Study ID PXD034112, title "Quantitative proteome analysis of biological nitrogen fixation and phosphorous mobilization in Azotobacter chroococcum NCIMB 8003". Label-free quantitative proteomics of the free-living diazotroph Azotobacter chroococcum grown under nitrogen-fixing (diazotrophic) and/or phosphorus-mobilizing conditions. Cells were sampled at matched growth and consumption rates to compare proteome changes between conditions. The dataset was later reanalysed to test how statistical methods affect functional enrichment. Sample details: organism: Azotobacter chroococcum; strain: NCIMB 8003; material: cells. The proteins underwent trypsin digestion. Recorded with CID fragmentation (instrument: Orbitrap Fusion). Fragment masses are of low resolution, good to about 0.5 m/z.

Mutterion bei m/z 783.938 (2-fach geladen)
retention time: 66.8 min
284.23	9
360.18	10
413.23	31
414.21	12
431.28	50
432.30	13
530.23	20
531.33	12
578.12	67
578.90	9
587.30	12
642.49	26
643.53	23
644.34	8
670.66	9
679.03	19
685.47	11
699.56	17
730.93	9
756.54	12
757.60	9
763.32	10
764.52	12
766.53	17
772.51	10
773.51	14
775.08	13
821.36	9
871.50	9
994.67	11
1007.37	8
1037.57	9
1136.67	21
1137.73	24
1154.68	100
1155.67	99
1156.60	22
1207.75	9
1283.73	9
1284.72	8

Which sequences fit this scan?
GLIEPGEDILVAANR - 99%

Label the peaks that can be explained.
y3 +ANR 360.18
y4 +A 431.28
y5 +V 530.23
y7 +IL 756.54
y8 +D 871.50
y11 +PGE 1154.68
y11++ 578.12
y12 +E 1283.73
y12++ 642.49
b3 +GLI 284.23
b10 1037.57
b11 +V 1136.67
b12 +A 1207.75
b4 or y4-H2O 413.23
precursor-H2O++ 775.08
y4 13C 432.30
y12 13C 1284.72

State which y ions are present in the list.
y3, y4, y5, y7, y8, y11 and y12.

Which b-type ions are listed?
b3, b10, b11 and b12.

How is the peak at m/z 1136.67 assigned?
At m/z 1136.67: b11, corresponding to the first 11 residues (GLIEPGEDILV), charge 1+.